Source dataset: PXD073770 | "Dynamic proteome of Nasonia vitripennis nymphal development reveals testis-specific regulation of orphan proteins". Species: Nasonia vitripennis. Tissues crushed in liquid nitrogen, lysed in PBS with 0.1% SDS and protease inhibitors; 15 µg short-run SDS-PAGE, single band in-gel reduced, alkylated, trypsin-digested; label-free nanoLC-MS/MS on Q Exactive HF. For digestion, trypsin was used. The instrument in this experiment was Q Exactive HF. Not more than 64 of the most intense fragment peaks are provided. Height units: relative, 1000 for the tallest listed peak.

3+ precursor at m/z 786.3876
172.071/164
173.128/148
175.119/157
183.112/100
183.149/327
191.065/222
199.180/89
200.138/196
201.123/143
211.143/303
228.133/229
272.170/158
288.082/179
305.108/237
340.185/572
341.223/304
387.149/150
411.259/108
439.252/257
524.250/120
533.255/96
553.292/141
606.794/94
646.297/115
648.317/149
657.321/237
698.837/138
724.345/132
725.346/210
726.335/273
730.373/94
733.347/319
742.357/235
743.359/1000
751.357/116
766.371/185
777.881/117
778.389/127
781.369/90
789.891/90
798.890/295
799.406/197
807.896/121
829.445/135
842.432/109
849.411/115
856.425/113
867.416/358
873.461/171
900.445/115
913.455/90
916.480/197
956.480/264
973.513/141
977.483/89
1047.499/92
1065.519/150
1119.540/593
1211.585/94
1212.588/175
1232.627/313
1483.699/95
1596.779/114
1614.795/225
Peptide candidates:
1) KHEELETPTFTTSIPIEVNGD (99%)
Modified residues: none; Chemical formula: C103H161N25O38; Precursor mass error: -1.0 ppm; Intensity explained: 64%; Backbone bonds with an ion: 12 of 20; Protein's organism: Nasonia vitripennis; Measured neutral mass: 2356.141 Da; Order not fixed by the main ion series: K1-E4, L5-E6, P8-T9, T12-S13, I16-E17, G20-D21
Matched peaks:
172.071/164 (internal NG)
173.128/148 (internal SI-CO)
175.119/157 (none)
183.112/100 (internal SI-H2O)
183.149/327 (internal IP-CO)
191.065/222 (y2)
199.180/89 (none)
200.138/196 (none)
201.123/143 (internal SI)
211.143/303 (internal IP)
228.133/229 (none)
272.170/158 (none)
288.082/179 (y3-NH3)
305.108/237 (y3)
340.185/572 (internal PIE)
341.223/304 (none)
387.149/150 (y4-NH3)
411.259/108 (internal SIPI)
439.252/257 (internal PIEV)
524.250/120 (b4)
533.255/96 (b9^2)
553.292/141 (internal PIEVN)
606.794/94 (b10^2)
646.297/115 (y6)
648.317/149 (b11-H2O^2)
657.321/237 (b11^2)
698.837/138 (b12-H2O^2)
724.345/132 (none)
725.346/210 (y7-H2O)
726.335/273 (y7-NH3)
730.373/94 (none)
733.347/319 (none)
742.357/235 (b13-H2O^2)
743.359/1000 (y7)
751.357/116 (b13^2)
766.371/185 (b6)
777.881/117 (none)
778.389/127 (none)
781.369/90 (none)
789.891/90 (none)
798.890/295 (b14-H2O^2)
799.406/197 (none)
807.896/121 (b14^2)
829.445/135 (none)
842.432/109 (none)
849.411/115 (b7-H2O)
856.425/113 (y8)
867.416/358 (b7)
873.461/171 (none)
900.445/115 (none)
913.455/90 (none)
916.480/197 (none)
956.480/264 (none)
973.513/141 (none)
977.483/89 (b17^2)
1047.499/92 (b9-H2O)
1065.519/150 (b9)
1119.540/593 (none)
1211.585/94 (none)
1212.588/175 (b10)
1232.627/313 (none)
1483.699/95 (b13-H2O)
1596.779/114 (b14-H2O)
1614.795/225 (b14)